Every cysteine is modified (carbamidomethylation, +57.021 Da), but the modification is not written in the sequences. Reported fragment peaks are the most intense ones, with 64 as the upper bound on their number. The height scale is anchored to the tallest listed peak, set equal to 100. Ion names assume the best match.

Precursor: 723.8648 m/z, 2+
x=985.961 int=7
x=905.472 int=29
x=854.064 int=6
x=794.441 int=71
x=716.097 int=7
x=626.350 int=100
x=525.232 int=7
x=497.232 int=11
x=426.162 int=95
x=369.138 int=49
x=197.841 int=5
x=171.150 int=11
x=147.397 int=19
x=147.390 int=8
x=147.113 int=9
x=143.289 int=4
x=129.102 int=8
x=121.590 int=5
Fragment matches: y1 +K (147.113), y6 (626.350), y8 +PA (794.441), b3 +[Gln->pyro-Glu]-QEQ (369.138), b4 +G (426.162), b5 +V (525.232), y1-H2O (129.102), y9-NH3 (905.472), a5 (497.232)
Match: [Gln->pyro-Glu]-QEQGVQPAPPADVK
ID confidence: fairly high, 90%
PTMs: cyclisation to pyroglutamate on the N-terminus | Formula: C63H99N17O22 | Bonds covered: 6 of 13 | Protein: Splicing factor Cactin (LOC113505290, A0A7E5WU73) | Order not fixed by the main ion series: Q1-Q3, P7-A8, P9-V13

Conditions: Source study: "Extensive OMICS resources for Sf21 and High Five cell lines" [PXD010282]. Species in the dataset: Spodoptera frugiperda and Trichoplusia ni. The protease here was trypsin. Fragment peaks have been charge-reduced to 1+ wherever their charge could be determined.